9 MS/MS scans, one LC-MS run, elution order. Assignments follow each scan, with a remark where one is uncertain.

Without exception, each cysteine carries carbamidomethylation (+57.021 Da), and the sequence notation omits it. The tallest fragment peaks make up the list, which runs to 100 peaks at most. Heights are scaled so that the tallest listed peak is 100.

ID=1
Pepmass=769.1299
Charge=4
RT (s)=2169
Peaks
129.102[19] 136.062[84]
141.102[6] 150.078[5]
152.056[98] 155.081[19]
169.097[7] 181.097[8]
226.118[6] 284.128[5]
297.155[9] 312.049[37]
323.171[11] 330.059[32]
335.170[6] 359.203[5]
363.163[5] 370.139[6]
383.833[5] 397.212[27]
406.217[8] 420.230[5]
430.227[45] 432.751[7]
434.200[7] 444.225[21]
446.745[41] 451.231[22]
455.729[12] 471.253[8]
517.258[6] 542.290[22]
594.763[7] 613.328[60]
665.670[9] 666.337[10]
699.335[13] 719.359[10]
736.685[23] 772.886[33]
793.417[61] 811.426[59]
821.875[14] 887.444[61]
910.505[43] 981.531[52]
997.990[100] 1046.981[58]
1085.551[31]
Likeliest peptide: KAEAAAAPTVAPGPAQPGHVS(ph)PTPATTSPGEK
P(correct): 90%
Modifications: phosphorylation on S21
Formula: C130H210N37O47P
Monoisotopic mass: 3072.4917 Da
Explained intensity: 66%
Residues the ladder does not order: K1-A5, P8-T9, V10-A11, P12-Q16, P17-G18, H19-S21, P22-T23, P24-A25, P29-K32
Peak identities:
129.102 y1-H2O
141.102 AP-CO internal
155.081 PG internal
169.097 AP internal
226.118 QP internal
297.155 PAQ internal
323.171 APGP internal
397.212 b9-H2O^2
406.217 b9^2
430.227 y4
444.225 y9^2
446.745 b10-H2O^2
451.231 PGPAQ internal
471.253 b5
517.258 y5
542.290 b6
613.328 b7
719.359 y7
772.886 y16-H3PO4^2
793.417 b18^2
811.426 b9
821.875 y16^2
887.444 y9
981.531 b11
997.990 y21-H3PO4^2
1046.981 y21^2
1085.551 y11

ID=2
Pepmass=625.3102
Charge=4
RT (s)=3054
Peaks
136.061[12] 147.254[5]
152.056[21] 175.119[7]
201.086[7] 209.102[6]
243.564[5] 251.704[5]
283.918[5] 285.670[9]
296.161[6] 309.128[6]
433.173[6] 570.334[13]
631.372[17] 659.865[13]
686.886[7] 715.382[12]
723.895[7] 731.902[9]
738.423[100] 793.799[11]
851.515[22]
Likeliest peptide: KS(ph)PTMEQAVQTASAHLPAPAAVGR
P(correct): 75%
Also possible: KSPT(ph)MEQAVQTASAHLPAPAAVGR, 15%
Same sequence; the site is what is uncertain.
Peak identities for the first candidate:
175.119 y1
209.102 AH internal
285.670 y6^2
570.334 y6
659.865 y14^2
715.382 y15-NH3^2
723.895 y15^2
738.423 y8
851.515 y9

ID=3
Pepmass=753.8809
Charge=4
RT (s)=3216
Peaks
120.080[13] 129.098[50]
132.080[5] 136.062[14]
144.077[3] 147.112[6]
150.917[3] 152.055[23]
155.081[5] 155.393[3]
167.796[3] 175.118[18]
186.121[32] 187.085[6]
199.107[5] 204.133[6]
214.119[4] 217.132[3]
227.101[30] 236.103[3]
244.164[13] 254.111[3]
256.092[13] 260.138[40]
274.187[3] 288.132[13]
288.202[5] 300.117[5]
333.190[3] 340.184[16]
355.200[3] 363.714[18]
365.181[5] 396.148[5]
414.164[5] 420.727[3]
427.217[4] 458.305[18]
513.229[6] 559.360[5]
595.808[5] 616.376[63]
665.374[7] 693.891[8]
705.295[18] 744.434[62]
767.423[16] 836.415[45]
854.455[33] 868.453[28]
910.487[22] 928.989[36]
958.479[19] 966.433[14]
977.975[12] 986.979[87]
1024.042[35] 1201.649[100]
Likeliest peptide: S(ph)TENVNKLPELSSFGKPSSSVQGTGLIR
P(correct): 65%
Also possible: ST(ph)ENVNKLPELSSFGKPSSSVQGTGLIR, 30%
Same sequence; the site is what is uncertain.
Peak identities for the first candidate:
120.080 imm F
175.118 y1
186.121 GK internal
199.107 PE-CO internal
214.119 NV internal
227.101 PE internal
288.202 y2
300.117 b3-H3PO4
333.190 FGK internal
340.184 LPE internal
363.714 y7-H2O^2
414.164 b4-H3PO4
427.217 PELS internal
458.305 y4
513.229 b5-H3PO4
559.360 y5
616.376 y6
665.374 y13^2
693.891 y14^2
744.434 y7
767.423 y15^2
854.455 y17^2
868.453 b8-H3PO4
966.433 b8
1024.042 y20^2
1201.649 y12

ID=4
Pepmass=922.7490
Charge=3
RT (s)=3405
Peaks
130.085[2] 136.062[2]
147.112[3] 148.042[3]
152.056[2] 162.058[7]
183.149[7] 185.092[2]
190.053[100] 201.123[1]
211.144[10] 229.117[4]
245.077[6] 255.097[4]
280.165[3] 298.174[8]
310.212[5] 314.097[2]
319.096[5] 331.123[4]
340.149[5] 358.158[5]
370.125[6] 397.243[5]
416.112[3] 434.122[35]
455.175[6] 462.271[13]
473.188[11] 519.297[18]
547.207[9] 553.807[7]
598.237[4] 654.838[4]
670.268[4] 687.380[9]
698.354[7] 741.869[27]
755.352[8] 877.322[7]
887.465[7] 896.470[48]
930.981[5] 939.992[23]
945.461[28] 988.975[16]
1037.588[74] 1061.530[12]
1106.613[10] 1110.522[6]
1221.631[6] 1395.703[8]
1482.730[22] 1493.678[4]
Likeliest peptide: (ac)-M(ox)EDLDQSPLVSSSDS(ph)PPRPQPAFK
P(correct): 99%
Modifications: acetylation on the N-terminus, oxidation on M1 and phosphorylation on S15
Formula: C115H181N30O45PS
Monoisotopic mass: 2765.2255 Da
Explained intensity: 94%
Residues the ladder does not order: D5-Q6, P8-S11, S12-S15, P16-R18, P19-Q20, P21-F23
Peak identities:
130.085 y1-NH3
147.112 y1
162.058 a1
183.149 PL-CO internal
185.092 SP internal
190.053 b1
201.123 DL-CO internal
211.144 PL internal
229.117 DL internal
245.077 ED internal
255.097 b2-CH4SO
280.165 SPL-H2O internal
298.174 SPL internal
310.212 PLV internal
319.096 b2
331.123 DQS internal
340.149 EDL-H2O internal
358.158 EDL internal
370.125 b3-CH4SO
397.243 SPLV internal
416.112 b3-H2O
434.122 b3
462.271 y4
473.188 EDLD internal
519.297 y9^2
547.207 b4
553.807 y10-H3PO4^2
598.237 b5-CH4SO
654.838 y12-H3PO4^2
687.380 y6
698.354 y13-H3PO4^2
741.869 y14-H3PO4^2
877.322 b7
896.470 y17-H3PO4^2
939.992 y18-H3PO4^2
945.461 y17^2
988.975 y18^2
1037.588 y9
1061.530 y20-H3PO4^2
1106.613 y10-H3PO4
1110.522 y20^2
1221.631 y11-H3PO4
1395.703 y13-H3PO4
1482.730 y14-H3PO4
1493.678 y13

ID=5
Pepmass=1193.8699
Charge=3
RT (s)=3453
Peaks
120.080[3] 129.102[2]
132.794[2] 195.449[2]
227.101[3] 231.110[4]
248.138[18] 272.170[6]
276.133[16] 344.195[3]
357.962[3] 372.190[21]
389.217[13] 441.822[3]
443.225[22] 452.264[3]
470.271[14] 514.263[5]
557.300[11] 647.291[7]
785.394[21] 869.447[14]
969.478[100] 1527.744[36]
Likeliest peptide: QFIAAQNLGPASGHGT(ph)PASS(ph)PSSSSLPSPMSPTPR
P(correct): 20%
Also possible: QFIAAQNLGPAS(ph)GHGTPASS(ph)PSSSSLPSPMSPTPR, 10%; QFIAAQNLGPAS(ph)GHGT(ph)PASSPSSSSLPSPMSPTPR, 5%
Same sequence; the site is what is uncertain.
Peak identities for the first candidate:
120.080 imm F
248.138 a2
272.170 y2
276.133 b2
372.190 b3-NH3
389.217 b3
443.225 b4-NH3
452.264 y4-H2O
470.271 y4
514.263 b5-NH3
557.300 y5
785.394 y7
869.447 b8-NH3
969.478 y9
1527.744 y15

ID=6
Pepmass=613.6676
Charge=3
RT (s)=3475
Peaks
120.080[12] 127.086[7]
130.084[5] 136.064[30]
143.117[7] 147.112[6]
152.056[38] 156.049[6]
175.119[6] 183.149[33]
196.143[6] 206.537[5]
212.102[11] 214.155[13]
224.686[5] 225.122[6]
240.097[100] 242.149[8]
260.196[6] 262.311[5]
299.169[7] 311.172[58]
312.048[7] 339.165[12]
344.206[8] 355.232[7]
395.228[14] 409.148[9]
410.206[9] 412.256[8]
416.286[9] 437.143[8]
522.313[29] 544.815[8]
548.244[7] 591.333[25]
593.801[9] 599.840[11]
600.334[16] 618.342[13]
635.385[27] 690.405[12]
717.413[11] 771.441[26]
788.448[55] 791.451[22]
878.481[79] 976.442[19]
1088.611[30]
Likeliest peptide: QLLGLQPISTVS(ph)PLHR
P(correct): 99%
Modifications: phosphorylation on S12
Formula: C79H136N23O25P
Monoisotopic mass: 1837.9815 Da
Explained intensity: 38%
Residues the ladder does not order: Q1-L2, L5-Q6, P7-I8, S9-S12, P13-H15
Peak identities:
175.119 y1
214.155 a2
225.122 b2-NH3
242.149 b2
299.169 GLQ internal
355.232 b3
395.228 b4-NH3
412.256 b4
522.313 y4
544.815 y10-H3PO4^2
591.333 y5-H3PO4
593.801 y10^2
635.385 b6-H2O
690.405 y6-H3PO4
791.451 y7-H3PO4
878.481 y8-H3PO4
976.442 y8
1088.611 y10-H3PO4

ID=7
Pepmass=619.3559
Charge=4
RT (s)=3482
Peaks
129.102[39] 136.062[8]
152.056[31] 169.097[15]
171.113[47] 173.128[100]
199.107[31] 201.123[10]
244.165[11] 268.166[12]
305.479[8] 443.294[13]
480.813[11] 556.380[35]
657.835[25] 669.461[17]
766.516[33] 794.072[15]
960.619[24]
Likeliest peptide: SLPTPAVLLS(ph)PTKEPPPLLAKPK
P(correct): 50%
Also possible: SLPT(ph)PAVLLSPTKEPPPLLAKPK, 30%; SLPTPAVLLSPT(ph)KEPPPLLAKPK, 5%
Same sequence; the site is what is uncertain.
Peak identities for the first candidate:
129.102 y1-H2O
169.097 PA internal
171.113 AV internal
173.128 a2
199.107 PT internal
201.123 b2
244.165 y2
268.166 PAV internal
443.294 y4
480.813 y9^2
556.380 y5
669.461 y6
766.516 y7
960.619 y9

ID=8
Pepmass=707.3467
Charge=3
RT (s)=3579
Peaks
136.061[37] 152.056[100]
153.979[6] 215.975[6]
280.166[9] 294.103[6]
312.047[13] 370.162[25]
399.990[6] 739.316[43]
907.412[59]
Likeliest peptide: VTPLPSLAS(ph)PAVPAPGYCSR
P(correct): 30%
Also possible: VT(ph)PLPSLASPAVPAPGYCSR, 20%; VTPLPS(ph)LASPAVPAPGYCSR, 5%
Same sequence; the site is what is uncertain.
Peak identities for the first candidate:
280.166 b3-H2O
370.162 y6^2
739.316 y6
907.412 y8

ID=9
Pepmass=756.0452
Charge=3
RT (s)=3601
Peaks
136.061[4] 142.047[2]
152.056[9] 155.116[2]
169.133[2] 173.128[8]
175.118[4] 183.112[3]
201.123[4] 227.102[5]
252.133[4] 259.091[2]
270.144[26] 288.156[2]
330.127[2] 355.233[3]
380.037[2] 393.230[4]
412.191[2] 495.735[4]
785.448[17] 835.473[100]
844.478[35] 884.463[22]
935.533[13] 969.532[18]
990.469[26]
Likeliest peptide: ISSLPVS(ph)RPIS(ph)PSPSAILER
P(correct): 45%
Also possible: ISS(ph)LPVSRPIS(ph)PSPSAILER, 30%; ISSLPVSRPIS(ph)PS(ph)PSAILER, 5%
Same sequence; the site is what is uncertain.
Peak identities for the first candidate:
173.128 a2
175.118 y1
183.112 b2-H2O
201.123 b2
270.144 b3-H2O
288.156 b3
393.230 y7^2
785.448 y7
884.463 y16-H3PO4^2
969.532 y9

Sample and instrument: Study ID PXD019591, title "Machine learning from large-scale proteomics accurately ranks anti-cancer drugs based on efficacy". The analysed material came from Homo sapiens. Sample conditions: material: cancer cell line. The peptides result from digestion with trypsin. The mass spectrometer used for acquisition was Q Exactive Plus.